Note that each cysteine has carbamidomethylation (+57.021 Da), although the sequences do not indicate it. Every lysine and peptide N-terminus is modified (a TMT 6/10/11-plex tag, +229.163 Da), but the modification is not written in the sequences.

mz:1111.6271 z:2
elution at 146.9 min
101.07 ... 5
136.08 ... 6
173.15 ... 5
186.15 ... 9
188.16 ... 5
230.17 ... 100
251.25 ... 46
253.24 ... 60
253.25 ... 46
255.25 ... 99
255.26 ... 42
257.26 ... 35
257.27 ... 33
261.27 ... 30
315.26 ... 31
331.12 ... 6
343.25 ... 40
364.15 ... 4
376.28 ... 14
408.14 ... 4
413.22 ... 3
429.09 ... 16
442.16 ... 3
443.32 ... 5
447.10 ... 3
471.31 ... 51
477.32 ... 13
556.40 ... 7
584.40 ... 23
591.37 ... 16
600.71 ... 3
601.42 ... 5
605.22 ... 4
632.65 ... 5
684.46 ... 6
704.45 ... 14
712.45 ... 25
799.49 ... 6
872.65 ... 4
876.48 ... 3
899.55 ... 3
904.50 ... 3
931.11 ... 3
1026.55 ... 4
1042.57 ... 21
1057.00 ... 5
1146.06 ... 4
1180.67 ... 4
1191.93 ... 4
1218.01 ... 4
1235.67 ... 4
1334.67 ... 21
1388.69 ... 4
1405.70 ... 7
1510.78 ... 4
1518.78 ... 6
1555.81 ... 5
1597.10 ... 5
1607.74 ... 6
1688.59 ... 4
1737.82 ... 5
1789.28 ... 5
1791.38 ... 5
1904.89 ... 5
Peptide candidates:
  IQLQSQDYEALLNTK (confident)
Mods: only the fixed ones
Intensity explained: 46%
Bond coverage: 12 of 14
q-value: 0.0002
Protein match: Keratin 18a, tandem duplicate 1 (A0A3Q2DAG1)
Protein's organism: Cyprinodon variegatus
Measured neutral mass: 2221.240 Da
Ions assigned: Imm-Q 101.07 | Imm-Y 136.08 | tag ion 230.17 | a1 315.26 | int SQD 331.12 | b1 343.25 | int YEA 364.15 | y1 376.28 | int DYE 408.14 | a2 443.32 | b2 471.31 | y2 477.32 | a3 556.40 | b3 584.40 | y3 591.37 | a4 684.46 | y4 704.45 | b4 712.45 | b5 799.49 | y13(2+) 876.48 | b7 1042.57 | y8 1180.67 | b9 1334.67 | b10-17 1388.69 | b10 1405.70 | y11 1510.78 | b11 1518.78

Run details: Species: Cyprinodon variegatus. Sample conditions: run type: fraction series; material: liver; sex: male; TMT mix: 5 ethinyl estradiol 100 ng/L pools and 5 solvent control (DMSO) pools; time: 7 days exposure. enzyme=trypsin. MS used: LTQ Orbitrap Elite.